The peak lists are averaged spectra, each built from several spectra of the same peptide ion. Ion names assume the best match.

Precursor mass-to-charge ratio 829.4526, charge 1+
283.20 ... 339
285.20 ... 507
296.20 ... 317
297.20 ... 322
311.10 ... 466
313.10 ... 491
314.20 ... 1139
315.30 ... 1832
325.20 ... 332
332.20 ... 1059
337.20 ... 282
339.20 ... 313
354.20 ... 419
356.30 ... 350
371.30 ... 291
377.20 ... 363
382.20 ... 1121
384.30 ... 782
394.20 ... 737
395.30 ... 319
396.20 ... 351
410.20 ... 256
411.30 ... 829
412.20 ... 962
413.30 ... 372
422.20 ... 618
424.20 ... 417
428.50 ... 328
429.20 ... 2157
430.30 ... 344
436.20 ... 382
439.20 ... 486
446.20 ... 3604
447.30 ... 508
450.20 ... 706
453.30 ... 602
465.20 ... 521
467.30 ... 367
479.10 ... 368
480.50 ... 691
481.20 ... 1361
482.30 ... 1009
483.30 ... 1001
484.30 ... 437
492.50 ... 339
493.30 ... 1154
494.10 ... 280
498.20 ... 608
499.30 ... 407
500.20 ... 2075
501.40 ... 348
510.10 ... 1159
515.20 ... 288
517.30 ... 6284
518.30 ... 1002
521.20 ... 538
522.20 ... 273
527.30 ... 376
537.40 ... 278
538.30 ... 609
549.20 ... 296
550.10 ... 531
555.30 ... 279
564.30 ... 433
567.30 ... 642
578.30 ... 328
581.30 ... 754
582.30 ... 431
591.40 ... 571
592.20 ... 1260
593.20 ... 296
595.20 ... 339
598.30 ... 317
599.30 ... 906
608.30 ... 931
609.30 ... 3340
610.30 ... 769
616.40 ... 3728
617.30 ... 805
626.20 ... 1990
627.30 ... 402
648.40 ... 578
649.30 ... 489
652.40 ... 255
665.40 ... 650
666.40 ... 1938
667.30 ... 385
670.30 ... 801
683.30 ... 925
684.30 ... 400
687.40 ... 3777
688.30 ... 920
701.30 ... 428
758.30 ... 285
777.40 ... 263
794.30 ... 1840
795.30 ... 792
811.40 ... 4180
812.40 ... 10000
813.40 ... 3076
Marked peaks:
y3 332.20
y4 446.20
y5 517.30
y6 616.40
y7 687.40
b8 683.30
y3-18 314.20
y4-17 429.20
y6-17 599.30
b7-18 608.30
b7-17 609.30
p-18 811.40
p-17 812.40
y4-17 isotope 430.30
y4 isotope 447.30
y5 isotope 518.30
b7-17 isotope 610.30
y6 isotope 617.30
b8 isotope 684.30
y7 isotope 688.30
Leading candidate: AAAVANQGK [high, 99%]
Mods: none
Molecular formula: C34H60N12O12
Share of listed intensity explained: 48%
Protein: 2,3-bisphosphoglycerate-dependent phosphoglycerate mutase (gpmA, P62707)
Protein positions: 240-248

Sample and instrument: The sample was taken from Escherichia coli. The data were collected using CID fragmentation. Fragment m/z values are accurate only to about 0.5.